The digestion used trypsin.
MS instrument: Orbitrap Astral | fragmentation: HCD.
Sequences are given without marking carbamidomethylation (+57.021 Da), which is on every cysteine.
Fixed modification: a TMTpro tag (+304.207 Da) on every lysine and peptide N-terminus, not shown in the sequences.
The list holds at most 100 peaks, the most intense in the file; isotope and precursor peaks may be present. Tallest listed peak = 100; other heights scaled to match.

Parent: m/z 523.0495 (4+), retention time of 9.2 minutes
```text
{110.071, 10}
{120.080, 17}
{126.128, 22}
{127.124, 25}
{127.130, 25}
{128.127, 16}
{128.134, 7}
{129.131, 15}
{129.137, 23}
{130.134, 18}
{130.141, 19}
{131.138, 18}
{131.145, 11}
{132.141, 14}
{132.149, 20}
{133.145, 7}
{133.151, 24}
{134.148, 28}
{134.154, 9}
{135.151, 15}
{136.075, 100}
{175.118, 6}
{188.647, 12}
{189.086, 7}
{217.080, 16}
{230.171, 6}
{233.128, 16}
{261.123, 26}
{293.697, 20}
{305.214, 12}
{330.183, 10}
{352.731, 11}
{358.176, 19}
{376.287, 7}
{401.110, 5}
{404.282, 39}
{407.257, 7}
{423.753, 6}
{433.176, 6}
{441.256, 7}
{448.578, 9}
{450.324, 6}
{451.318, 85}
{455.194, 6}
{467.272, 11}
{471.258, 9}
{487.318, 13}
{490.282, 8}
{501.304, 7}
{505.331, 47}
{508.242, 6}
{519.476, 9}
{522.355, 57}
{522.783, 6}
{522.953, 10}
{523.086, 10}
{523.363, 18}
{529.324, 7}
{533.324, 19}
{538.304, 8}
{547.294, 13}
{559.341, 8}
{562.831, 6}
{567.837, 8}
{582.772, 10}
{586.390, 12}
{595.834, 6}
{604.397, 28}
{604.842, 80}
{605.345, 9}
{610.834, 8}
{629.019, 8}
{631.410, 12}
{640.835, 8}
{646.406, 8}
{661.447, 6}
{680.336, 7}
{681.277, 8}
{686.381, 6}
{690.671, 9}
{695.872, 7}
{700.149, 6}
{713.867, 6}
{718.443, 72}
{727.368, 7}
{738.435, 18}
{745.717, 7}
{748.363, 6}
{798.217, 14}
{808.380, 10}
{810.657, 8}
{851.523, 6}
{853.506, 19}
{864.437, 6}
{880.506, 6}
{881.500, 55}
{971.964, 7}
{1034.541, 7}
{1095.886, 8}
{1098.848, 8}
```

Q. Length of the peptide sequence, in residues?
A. Number of residues: 13.

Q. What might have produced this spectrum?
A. VTVNYPPYISEAK
Confidence: very high

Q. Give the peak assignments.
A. 126.128 reporter, 127.124 reporter, 127.130 reporter, 128.127 reporter, 128.134 reporter, 129.131 reporter, 129.137 reporter, 130.134 reporter, 130.141 reporter, 131.138 reporter, 131.145 reporter, 132.141 reporter, 132.149 reporter, 133.145 reporter, 133.151 reporter, 134.148 reporter, 134.154 reporter, 135.151 reporter, 136.075 immonium Y, 189.086 internal SE-CO, 217.080 internal SE, 233.128 internal YP-CO, 261.123 internal YP, 305.214 whole tag, 358.176 internal YPP, 376.287 a1, 404.282 b1, 451.318 y1, 471.258 internal PPYI, 487.318 b2-H2O, 505.331 b2, 586.390 b3-H2O, 595.834 y8-H2O++, 604.397 b3, 604.842 y8++, 605.345 y8++ isotope, 686.381 y9++, 718.443 b4, 738.435 y4, 851.523 y5, 853.506 a5, 881.500 b5

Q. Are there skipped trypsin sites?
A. It has none.

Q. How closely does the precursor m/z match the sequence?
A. Compared with the calculated m/z (523.0511), the error amounts to -3.0 ppm.

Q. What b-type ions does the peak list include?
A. b1, b2, b3, b4 and b5.

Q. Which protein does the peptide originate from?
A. Neurotrimin (NTM, Q9P121), residues 217 to 229.